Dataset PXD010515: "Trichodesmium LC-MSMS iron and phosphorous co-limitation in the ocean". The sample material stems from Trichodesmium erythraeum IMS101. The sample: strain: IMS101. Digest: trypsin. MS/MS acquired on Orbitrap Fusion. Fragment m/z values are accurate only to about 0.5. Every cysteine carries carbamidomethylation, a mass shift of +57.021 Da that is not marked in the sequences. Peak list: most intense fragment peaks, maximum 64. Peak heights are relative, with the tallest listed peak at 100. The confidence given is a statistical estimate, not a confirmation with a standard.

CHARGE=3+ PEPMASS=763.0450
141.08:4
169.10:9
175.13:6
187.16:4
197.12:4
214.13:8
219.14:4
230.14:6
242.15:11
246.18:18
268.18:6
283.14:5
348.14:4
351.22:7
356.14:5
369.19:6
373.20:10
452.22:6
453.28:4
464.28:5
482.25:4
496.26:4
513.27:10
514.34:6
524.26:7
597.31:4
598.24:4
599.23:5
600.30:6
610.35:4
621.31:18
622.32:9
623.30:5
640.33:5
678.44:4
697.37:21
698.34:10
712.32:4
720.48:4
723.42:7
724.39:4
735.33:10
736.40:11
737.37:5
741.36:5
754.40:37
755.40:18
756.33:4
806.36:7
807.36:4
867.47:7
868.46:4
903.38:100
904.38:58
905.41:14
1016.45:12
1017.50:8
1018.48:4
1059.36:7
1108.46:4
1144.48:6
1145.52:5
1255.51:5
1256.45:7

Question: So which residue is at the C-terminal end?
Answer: R, arginine.

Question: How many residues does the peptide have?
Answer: The peptide has 21 residues.

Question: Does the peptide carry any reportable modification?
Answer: Nope.

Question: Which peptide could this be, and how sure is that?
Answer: FAEICADHDITFIGPSPAGIR
Confidence: 0.99
Not ruled out: none

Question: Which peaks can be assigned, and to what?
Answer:
ion	m/z
y8	754.40
y7	697.37
y8 M+1	755.40
b5	621.31
y8-H2O	736.40
y7 M+1	698.34
y5	513.27
b5 M+1	622.32
y9	867.47
b9	1059.36
y6	600.30
y1	175.13
b11-H2O	1255.51
b3	348.14
y5-NH3	496.26
y9 M+1	868.46
b2	219.14

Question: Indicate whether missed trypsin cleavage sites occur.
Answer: No site was missed.